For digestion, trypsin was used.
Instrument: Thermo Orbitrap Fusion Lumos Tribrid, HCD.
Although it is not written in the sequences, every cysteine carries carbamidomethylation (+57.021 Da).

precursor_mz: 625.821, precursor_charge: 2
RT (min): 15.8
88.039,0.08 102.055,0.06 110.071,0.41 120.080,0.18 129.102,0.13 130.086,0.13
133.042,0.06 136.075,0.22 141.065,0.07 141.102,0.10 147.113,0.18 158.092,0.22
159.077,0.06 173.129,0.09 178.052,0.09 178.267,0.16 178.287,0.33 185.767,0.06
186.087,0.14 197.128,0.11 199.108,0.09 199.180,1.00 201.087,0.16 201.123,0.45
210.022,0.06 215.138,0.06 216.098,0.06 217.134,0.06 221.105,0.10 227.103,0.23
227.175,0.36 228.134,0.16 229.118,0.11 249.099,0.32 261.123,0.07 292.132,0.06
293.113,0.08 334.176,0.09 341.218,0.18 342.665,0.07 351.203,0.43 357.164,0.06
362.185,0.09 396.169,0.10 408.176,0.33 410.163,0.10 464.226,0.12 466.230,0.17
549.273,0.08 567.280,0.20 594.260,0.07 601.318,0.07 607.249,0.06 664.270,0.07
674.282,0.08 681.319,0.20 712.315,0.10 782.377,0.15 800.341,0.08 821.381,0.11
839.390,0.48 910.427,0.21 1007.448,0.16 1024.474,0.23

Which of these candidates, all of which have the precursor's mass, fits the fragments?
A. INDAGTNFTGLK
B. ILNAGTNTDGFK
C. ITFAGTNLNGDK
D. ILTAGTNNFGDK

B, which is ILNAGTNTDGFK. Matched b and y ions by option: 2 for A, 11 for B, 2 for C and 4 for D.

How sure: very high, 99%
Ions assigned:
mz,ion
199.18,a2
839.39,y8
351.20,y3
227.18,b2
1024.47,y10
158.09,int(NA-CO)
910.43,y9
681.32,y6
567.28,y5
120.08,imm F
147.11,y1
341.22,b3
466.23,y4
1007.45,y10-NH3
228.13,int(LN)
782.38,y7
186.09,int(NA)
130.09,y1-NH3
129.10,y1-H2O
821.38,y8-H2O
334.18,y3-NH3
549.27,y5-H2O
88.04,imm D
141.07,int(GT-H2O)
216.10,int(TN)
159.08,int(GT)